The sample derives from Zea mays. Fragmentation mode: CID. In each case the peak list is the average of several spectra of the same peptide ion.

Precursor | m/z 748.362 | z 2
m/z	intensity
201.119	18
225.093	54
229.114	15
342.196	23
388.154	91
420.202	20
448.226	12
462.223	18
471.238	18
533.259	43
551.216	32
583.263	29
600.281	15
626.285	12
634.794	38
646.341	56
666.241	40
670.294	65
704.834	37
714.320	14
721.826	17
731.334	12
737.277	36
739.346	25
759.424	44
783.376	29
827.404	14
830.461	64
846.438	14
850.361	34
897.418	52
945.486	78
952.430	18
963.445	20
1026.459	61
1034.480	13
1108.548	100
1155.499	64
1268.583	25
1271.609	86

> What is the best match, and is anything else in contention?
1. SHYYDALLAAESR 99%

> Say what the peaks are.
m/z 462.223: y4
m/z 533.259: y5
m/z 646.341: y6
m/z 759.424: y7
m/z 830.461: y8
m/z 945.486: y9
m/z 1108.548: y10
m/z 1271.609: y11
m/z 704.834: y12(2+)
m/z 225.093: b2
m/z 388.154: b3
m/z 551.216: b4
m/z 666.241: b5
m/z 737.277: b6
m/z 850.361: b7
m/z 963.445: b8
m/z 1034.480: b9
m/z 739.346: precursor-H2O(2+)

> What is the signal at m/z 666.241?
The peak at m/z 666.241 comes from b5, that is, the first 5 residues (SHYYD), charge 1+.

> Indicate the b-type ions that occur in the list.
b2, b3, b4, b5, b6, b7, b8 and b9.

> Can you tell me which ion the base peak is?
That peak, m/z 1108.548, is y10: the last 10 residues (YDALLAAESR), charge 1+.